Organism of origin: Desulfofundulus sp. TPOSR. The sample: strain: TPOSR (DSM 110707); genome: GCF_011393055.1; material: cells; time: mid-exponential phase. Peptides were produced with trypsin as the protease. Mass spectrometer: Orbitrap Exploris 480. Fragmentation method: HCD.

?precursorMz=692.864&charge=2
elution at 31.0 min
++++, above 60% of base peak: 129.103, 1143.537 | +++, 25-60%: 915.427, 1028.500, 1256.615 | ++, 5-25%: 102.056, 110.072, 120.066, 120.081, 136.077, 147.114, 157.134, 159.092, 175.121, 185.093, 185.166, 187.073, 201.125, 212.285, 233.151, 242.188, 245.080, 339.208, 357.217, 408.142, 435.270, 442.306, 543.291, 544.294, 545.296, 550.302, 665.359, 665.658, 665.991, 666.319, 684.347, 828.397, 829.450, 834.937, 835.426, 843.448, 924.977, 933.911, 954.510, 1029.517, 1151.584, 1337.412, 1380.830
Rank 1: KLDISYDDFIR 99%
Formula: C63H97N15O20
Explained intensity: 48%
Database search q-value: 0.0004
Protein match: Methionine--tRNA ligase (metG, A0A1M6HVC8)
Location: 84-94
Observed mass: 1383.713 Da
Stretches of unproven order: Y6-D7, F9-I10
Matched peaks:
- y1, 175.121
- y3, 435.270
- y4, 550.302
- y6, 828.397
- y7, 915.427
- y8, 1028.500
- y9, 1143.537
- y10, 1256.615
- b2, 242.188
- b3, 357.217
- b7, 835.426
- b3-H2O, 339.208
- precursor-NH3²⁺, 684.347
- internal IS, 201.125
- immonium F, 120.081
- immonium Y, 136.077